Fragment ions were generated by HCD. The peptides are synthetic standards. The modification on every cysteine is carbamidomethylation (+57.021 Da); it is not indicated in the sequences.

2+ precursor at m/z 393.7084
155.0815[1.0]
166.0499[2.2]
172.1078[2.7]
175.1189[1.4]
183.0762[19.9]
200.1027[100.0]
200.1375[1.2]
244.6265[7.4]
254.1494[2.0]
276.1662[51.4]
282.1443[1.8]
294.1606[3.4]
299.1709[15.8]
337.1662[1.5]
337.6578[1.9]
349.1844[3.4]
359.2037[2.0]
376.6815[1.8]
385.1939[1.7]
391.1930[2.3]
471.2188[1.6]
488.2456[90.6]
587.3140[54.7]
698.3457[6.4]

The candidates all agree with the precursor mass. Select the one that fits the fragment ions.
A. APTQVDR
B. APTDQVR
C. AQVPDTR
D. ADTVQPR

The answer is C, AQVPDTR. Count of matched b and y ions: 1 for A, 1 for B, 9 for C and 1 for D.

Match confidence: 99%
Annotation: [(200.1027, "b2"), (488.2456, "y4"), (587.3140, "y5"), (276.1662, "y2"), (183.0762, "b2-NH3"), (299.1709, "b3"), (244.6265, "y4 2+"), (698.3457, "y6-NH3"), (294.1606, "y5 2+"), (349.1844, "y6-H2O 2+"), (172.1078, "a2"), (391.1930, "y3"), (282.1443, "b3-NH3"), (385.1939, "precursor-NH3 2+"), (471.2188, "y4-NH3"), (175.1189, "y1")]